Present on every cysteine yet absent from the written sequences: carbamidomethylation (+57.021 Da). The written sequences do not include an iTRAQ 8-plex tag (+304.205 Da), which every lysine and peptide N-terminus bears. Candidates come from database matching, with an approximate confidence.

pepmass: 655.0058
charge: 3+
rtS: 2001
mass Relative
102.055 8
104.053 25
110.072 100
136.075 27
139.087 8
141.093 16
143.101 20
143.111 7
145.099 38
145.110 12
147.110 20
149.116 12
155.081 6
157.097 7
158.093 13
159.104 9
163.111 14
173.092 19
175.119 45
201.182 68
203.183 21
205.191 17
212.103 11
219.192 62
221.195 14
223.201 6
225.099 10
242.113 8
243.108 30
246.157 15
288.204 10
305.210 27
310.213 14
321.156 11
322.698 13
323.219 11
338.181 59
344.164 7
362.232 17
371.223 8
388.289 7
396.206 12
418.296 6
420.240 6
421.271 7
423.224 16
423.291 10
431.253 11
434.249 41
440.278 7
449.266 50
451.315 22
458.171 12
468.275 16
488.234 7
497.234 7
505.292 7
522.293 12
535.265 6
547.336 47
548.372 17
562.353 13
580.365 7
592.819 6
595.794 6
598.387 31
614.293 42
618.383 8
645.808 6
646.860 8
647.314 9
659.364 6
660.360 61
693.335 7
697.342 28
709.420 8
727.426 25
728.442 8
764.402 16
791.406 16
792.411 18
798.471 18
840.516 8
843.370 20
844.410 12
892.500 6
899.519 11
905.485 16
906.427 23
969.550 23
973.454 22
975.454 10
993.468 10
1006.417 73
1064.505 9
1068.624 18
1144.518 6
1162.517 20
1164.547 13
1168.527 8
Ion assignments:
m/z 598.39: y_2
m/z 727.43: y_3
m/z 798.47: y_4
m/z 899.52: y_5
m/z 362.23: b_1
m/z 449.27: b_2
m/z 660.36: b_4
m/z 791.41: b_5
m/z 906.43: b_6
m/z 993.47: b_7
m/z 1064.51: b_8
m/z 709.42: y_3-H2O
m/z 431.25: b_2-H2O
m/z 975.45: b_7-H2O
m/z 421.27: a_2
m/z 102.06: imm(E)
m/z 104.05: imm(M)
m/z 305.21: intact tag
ID: GSPNMDSATAEKF
Conf.: very strong
Modifications: only the fixed ones
Formula: C70[13C]14H135N21[15N]2O28S
Mass error: -1.1 ppm
Intensity explained: 20%
Bonds covered: 10 of 12
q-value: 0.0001
Precursor neutral mass: 1961.996 Da
Peptide ends: one end was not made by the enzyme

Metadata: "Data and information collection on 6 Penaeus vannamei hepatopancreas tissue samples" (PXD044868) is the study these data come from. Taxon: Penaeus vannamei. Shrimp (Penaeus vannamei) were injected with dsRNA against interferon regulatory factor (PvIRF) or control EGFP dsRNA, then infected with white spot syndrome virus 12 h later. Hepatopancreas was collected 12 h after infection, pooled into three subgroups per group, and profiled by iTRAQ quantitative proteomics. Recorded for this sample: material: hepatopancreas; treatment: white spot syndrome virus infection; time: 12 h post infection. The digest was prepared with trypsin. The peptides were measured on Q Exactive HF.